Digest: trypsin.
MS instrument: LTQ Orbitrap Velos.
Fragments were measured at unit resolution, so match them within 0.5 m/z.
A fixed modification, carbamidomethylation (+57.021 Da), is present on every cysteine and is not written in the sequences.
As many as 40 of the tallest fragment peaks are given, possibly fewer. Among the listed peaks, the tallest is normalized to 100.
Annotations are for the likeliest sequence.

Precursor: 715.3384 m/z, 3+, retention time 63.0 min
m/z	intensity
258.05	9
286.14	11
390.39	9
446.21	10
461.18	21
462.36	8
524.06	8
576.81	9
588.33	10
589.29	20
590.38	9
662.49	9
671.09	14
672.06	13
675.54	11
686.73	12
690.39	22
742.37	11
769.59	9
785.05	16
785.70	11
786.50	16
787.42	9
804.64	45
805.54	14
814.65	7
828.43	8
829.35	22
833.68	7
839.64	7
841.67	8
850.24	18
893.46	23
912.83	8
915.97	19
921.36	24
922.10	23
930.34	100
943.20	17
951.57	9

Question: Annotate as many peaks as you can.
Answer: 390.39 = y3 +TNR; 461.18 = y4 +A; 589.29 = y5 +Q; 690.39 = y6 +T; 804.64 = y7 +N; 951.57 = y8 +F; 576.81 = y10(2+) +SN; 814.65 = y14(2+); 850.24 = y15(2+) +A; 930.34 = y16(2+) +C; 286.14 = b2 +WV; 446.21 = b3 +C; 588.33 = b5 +AA; 671.09 = b11(2+); 833.68 = b14-H2O(2+); 462.36 = y4 isotope; 590.38 = y5 isotope; 805.54 = y7 isotope

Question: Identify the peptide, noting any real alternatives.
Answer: WVCAAKFESNFNTQATNR
Estimated confidence: confident
Also possible: n/a